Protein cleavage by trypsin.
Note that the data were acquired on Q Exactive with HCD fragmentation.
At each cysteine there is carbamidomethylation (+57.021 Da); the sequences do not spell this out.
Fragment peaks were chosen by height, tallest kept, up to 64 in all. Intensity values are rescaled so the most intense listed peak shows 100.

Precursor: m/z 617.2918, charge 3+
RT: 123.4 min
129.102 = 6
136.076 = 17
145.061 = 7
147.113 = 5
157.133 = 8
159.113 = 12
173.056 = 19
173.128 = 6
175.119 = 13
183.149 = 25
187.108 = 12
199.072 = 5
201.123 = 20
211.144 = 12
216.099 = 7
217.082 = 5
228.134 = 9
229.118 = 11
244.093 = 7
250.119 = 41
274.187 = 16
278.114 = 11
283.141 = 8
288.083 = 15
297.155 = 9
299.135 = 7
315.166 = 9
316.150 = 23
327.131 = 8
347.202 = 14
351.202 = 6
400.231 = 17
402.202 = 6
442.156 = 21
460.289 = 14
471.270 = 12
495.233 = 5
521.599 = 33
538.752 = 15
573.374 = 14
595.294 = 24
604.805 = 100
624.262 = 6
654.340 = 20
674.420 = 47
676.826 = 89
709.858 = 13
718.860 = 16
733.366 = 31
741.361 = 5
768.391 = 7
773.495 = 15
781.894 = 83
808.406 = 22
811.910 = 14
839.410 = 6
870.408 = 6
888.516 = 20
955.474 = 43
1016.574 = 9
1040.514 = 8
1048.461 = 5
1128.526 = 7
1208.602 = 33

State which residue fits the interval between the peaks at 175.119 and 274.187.
For a gap of 99.068, the match is valine (V), with residue mass 99.068.

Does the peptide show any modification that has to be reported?
No.

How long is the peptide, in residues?
It contains 16 residues.

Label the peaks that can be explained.
y1 +R (175.12); y2 +V (274.19); y6(2+) (402.20); y8(2+) +AD (495.23); y9(2+) +S (538.75); y10(2+) +L (595.29); y11(2+) +Y (676.83); y12(2+) +I (733.37); y13(2+) +P (781.89); y13(3+) (521.60); y14(2+) +D (839.41); b2 +DG (173.06); b3 +D (288.08); a2 (145.06); imm Y (136.08)

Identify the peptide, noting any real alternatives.
DGDPIYLSADREDEVR [near certain]